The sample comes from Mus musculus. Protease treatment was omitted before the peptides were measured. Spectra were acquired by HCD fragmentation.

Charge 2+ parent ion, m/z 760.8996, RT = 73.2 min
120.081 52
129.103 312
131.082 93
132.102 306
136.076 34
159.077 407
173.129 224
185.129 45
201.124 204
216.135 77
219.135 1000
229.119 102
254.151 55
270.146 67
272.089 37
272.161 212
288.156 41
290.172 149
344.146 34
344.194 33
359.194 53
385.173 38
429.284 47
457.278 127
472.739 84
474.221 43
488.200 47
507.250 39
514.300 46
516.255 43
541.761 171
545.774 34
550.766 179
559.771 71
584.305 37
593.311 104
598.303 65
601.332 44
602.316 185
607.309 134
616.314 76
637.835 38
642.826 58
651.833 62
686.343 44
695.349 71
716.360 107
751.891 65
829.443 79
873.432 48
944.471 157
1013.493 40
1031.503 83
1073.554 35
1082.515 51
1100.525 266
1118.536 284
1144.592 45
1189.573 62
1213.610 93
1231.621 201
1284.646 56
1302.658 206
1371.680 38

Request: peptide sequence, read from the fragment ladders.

The precursor, m/z 760.8996 with charge state 2+, has neutral mass 1519.785 Da.

y ladder as read from the C-terminus, with water plus a proton (19.018) as the base:
y1 132.102: +113.084 = L/I
y2 219.135: +87.033 = S
y3 290.172: +71.037 = A
Going from the last y ion to the whole peptide (MH+): 1230.62 = a stretch of undetermined residues

From a start of one proton (1.007), the b ions read from the N-terminal end:
b2 159.077: +158.070 = perhaps A + S, or G + T (order unknown)
b4 344.194: +185.117 = perhaps G + K (order unknown)
b5 457.278: +113.084 = L/I
b6 514.300: +57.022 = G
b7 601.332: +87.032 = S
b8 716.360: +115.028 = D
b9 829.443: +113.083 = L/I
b10 944.471: +115.028 = D
b11 1031.503: +87.032 = S
b12 1118.536: +87.033 = S
b13 1231.621: +113.085 = L/I
b14 1302.658: +71.037 = A
Remaining mass between the last b ion and MH+ - H2O: 200.12 = perhaps L/I + S, or T + V (order unknown)

These singly charged ions give only part of the sequence: [gap 158.070][gap 185.117]LGSDLDSSLASL. L = Leu or Ile.

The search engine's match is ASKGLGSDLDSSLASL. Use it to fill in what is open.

158.070 Da is AS, whose residues add up to 158.069.
185.117 Da is KG, whose residues add up to 185.116.
Peptide mass: 1519.773 Da (calculated).

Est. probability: 0.99
Annotated peaks:
ion	m/z
y1	132.102
y2	219.135
y3	290.172
b2	159.077
b4	344.194
b5	457.278
b6	514.300
b7	601.332
b8	716.360
b9	829.443
b10	944.471
b10²⁺	472.739
b11	1031.503
b11²⁺	516.255
b12	1118.536
b12²⁺	559.771
b13	1231.621
b13²⁺	616.314
b14	1302.658
b14²⁺	651.833
b15²⁺	695.349
y2-H2O	201.124
y3-H2O	272.161
b3-NH3	270.146
b7-NH3	584.305
b11-H2O	1013.493
b11-H2O²⁺	507.250
b12-H2O	1100.525
b12-H2O²⁺	550.766
b13-H2O	1213.610
b13-H2O²⁺	607.309
b14-H2O	1284.646
b14-H2O²⁺	642.826
b15-H2O	1371.680
b15-H2O²⁺	686.343
a2	131.082
a5	429.284
p-H2O²⁺	751.891
LA internal	185.129
SK internal	216.135
DL internal	229.119
SSL internal	288.156
DLD internal	344.146
SSLA internal	359.194